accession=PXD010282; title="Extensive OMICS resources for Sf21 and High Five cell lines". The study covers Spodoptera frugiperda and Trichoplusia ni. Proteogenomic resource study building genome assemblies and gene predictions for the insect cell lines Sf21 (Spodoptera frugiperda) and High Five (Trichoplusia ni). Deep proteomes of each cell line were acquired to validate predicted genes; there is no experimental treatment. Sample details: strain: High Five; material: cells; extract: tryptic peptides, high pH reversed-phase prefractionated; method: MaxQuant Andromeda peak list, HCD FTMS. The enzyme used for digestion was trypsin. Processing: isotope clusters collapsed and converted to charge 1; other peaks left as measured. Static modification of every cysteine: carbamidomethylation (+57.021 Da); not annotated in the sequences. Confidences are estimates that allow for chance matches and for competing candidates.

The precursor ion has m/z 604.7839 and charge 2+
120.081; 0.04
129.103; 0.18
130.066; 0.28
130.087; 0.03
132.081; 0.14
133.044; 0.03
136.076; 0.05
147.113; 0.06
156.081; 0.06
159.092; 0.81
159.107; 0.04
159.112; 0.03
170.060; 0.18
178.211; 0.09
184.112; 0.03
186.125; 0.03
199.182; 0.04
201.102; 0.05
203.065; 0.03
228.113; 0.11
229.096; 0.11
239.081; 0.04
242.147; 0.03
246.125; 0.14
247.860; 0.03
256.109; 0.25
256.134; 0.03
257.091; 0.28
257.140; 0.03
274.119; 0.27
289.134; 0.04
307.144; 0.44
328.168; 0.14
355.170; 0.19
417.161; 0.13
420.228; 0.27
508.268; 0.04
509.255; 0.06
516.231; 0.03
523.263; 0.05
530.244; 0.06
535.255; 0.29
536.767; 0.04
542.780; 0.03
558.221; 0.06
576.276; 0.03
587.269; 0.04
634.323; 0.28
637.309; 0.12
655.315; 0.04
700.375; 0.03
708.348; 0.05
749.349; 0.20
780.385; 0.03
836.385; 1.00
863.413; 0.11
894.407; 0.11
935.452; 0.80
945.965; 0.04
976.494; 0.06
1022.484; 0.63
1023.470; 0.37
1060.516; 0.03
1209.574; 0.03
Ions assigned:
- 147.113: y1
- 307.144: y2
- 420.228: y3
- 535.255: y4
- 634.323: y5
- 749.349: y6
- 836.385: y7
- 935.452: y8
- 1022.484: y9
- 274.119: b2
- 129.103: y1-H2O
- 130.087: y1-NH3
- 289.134: y2-H2O
- 256.109: b2-H2O
- 246.125: a2
- 203.065: int(SD)
- 417.161: int(SDVD)
- 133.044: Imm-C(cam)
- 159.092: Imm-W
Interpretation: WSVSDVDLCK
Confidence: confident
Mods: only the fixed ones | Chemical formula: C52H81N13O18S | Theoretical neutral mass: 1207.5543 Da | Mass error: -0.9 ppm | Share of listed intensity explained: 63% | Bond coverage: 9 of 9 | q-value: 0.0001 | Protein: Tetratricopeptide repeat protein 27 (LOC113508758, A0A7E5X547) | Location: 31-40 | Protein's organism: Trichoplusia ni | Neutral mass: 1207.553 Da | Stretches of unproven order: none